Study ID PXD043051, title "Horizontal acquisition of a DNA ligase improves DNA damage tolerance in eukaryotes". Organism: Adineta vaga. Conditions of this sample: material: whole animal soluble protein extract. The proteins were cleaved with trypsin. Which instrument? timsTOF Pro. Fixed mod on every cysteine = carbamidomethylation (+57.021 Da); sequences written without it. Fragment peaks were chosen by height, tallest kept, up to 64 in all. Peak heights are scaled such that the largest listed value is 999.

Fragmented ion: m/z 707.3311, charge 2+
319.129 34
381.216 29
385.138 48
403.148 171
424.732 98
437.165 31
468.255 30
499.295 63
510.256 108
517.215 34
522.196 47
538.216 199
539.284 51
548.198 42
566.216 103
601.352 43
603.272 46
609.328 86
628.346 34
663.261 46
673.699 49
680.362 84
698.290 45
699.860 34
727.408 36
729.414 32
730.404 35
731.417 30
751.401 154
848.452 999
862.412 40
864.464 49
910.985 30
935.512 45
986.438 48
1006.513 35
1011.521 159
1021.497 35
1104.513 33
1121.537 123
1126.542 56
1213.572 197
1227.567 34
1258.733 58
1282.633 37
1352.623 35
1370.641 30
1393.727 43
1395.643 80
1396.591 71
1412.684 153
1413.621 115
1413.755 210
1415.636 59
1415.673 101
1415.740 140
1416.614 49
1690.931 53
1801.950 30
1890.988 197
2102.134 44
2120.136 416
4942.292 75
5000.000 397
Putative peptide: AESDYPAAVEAYK (confidence 99%)
PTMs: none
Formula: C63H92N14O23
Calculated monoisotopic mass: 1412.6460 Da
Precursor mass error: +1.2 ppm
Explained intensity: 43%
From protein: Uncharacterized protein (EDS130_LOCUS27689, A0A814ENF5)
Residues: 54-66
Measured neutral mass: 1412.648 Da
Order not shown by the fragments: A1-E2, A11-K13
Peaks accounted for: 381.216 is y3, 385.138 is b4-H2O, 403.148 is b4, 424.732 is y8++, 510.256 is y4, 538.216 is a5, 539.284 is int PAAVEA, 548.198 is b5-H2O, 566.216 is b5, 609.328 is y5, 663.261 is b6, 680.362 is y6, 751.401 is y7, 848.452 is y8, 1011.521 is y9, 1126.542 is y10, 1213.572 is y11